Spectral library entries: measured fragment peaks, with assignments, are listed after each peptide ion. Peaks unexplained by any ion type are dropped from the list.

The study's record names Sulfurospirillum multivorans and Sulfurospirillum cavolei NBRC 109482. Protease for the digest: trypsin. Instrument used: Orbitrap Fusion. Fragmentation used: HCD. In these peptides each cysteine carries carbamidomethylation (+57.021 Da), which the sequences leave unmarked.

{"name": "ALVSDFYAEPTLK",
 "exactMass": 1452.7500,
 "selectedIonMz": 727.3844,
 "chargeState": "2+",
 "mz_array": [120.081, 129.102, 136.076, 147.113, 157.134, 159.113, 185.129, 187.108, 235.108, 260.197, 284.124, 284.197, 302.135, 350.135, 361.245, 371.229, 440.287, 458.298, 569.330, 587.341, 658.378, 821.442, 968.510, 1083.537, 1152.558, 1170.569, 1269.638],
 "intensity_array": [12, 9, 8, 10, 67, 5, 100, 11, 5, 8, 7, 18, 11, 8, 4, 7, 11, 93, 9, 15, 37, 46, 32, 27, 5, 75, 23],
 "assignment": ["F immonium", "y(1)-H2O", "Y immonium", "y(1)", "a(2)", "internal VS-CO", "b(2)", "internal VS", "internal YA", "y(2)", "internal VSD-H2O", "b(3)", "internal VSD", "internal SDF", "y(3)", "b(4)", "y(4)-H2O", "y(4)", "y(5)-H2O", "y(5)", "y(6)", "y(7)", "y(8)", "y(9)", "y(10)-H2O", "y(10)", "y(11)"]}
Estimated confidence: almost certain

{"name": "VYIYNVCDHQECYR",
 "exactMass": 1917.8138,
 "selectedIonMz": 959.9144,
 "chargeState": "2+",
 "mz_array": [136.076, 175.119, 235.144, 263.139, 278.113, 376.223, 377.182, 391.197, 498.213, 627.256, 690.775, 755.314, 772.307, 828.848, 892.374, 910.381, 910.881, 950.908, 951.408, 1007.401, 1167.430, 1266.500, 1380.542, 1543.605],
 "intensity_array": [28, 14, 50, 100, 12, 34, 10, 11, 22, 15, 19, 18, 41, 30, 50, 10, 12, 29, 39, 23, 69, 26, 34, 24],
 "assignment": ["Y immonium", "y(1)", "a(2)", "b(2)", "internal YN", "b(3)", "internal YNV", "internal IYN", "y(3)", "y(4)", "y(10)^2+", "y(5)", "y(11)^2+", "y(12)^2+", "y(6)", "y(13)^2+", "y(13)^2+ isotope", "precursor-H2O^2+", "precursor-NH3^2+", "y(7)", "y(8)", "y(9)", "y(10)", "y(11)"]}
Estimated confidence: almost certain

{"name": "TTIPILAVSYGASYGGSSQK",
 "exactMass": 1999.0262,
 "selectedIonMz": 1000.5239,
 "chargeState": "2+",
 "mz_array": [129.102, 183.149, 185.092, 203.103, 211.144, 298.176, 324.228, 362.203, 395.265, 413.239, 494.334, 506.257, 508.313, 526.323, 563.279, 581.366, 621.398, 692.435, 726.342, 791.503, 813.375, 842.931, 884.412, 941.433, 1104.496, 1191.528, 1290.597, 1361.634, 1474.718, 1684.854],
 "intensity_array": [9, 29, 14, 15, 36, 25, 35, 6, 42, 9, 25, 9, 10, 8, 25, 10, 7, 9, 16, 6, 26, 24, 16, 62, 40, 100, 53, 52, 28, 24],
 "assignment": ["y(1)-H2O", "internal IP-CO", "b(2)-H2O", "b(2)", "internal IP", "b(3)-H2O", "internal IPI", "y(3)", "internal PILA", "b(4)", "internal PILAV", "y(5)", "b(5)-H2O", "b(5)", "y(6)", "internal PILAVS", "b(6)-H2O", "b(7)-H2O", "y(7)", "b(8)-H2O", "y(8)", "y(17)^2+", "y(9)", "y(10)", "y(11)", "y(12)", "y(13)", "y(14)", "y(15)", "y(17)"]}
Estimated confidence: almost certain

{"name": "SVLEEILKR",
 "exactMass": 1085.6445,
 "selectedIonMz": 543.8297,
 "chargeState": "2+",
 "mz_array": [159.113, 175.119, 187.108, 215.139, 225.123, 243.134, 300.192, 416.298, 450.780, 529.383, 658.426, 787.469, 900.553],
 "intensity_array": [90, 24, 55, 25, 8, 19, 12, 14, 59, 19, 48, 78, 100],
 "assignment": ["a(2)", "y(1)", "b(2)", "internal LE-CO", "internal LE-H2O", "internal LE", "b(3)", "y(3)", "y(7)^2+", "y(4)", "y(5)", "y(6)", "y(7)"]}
Estimated confidence: almost certain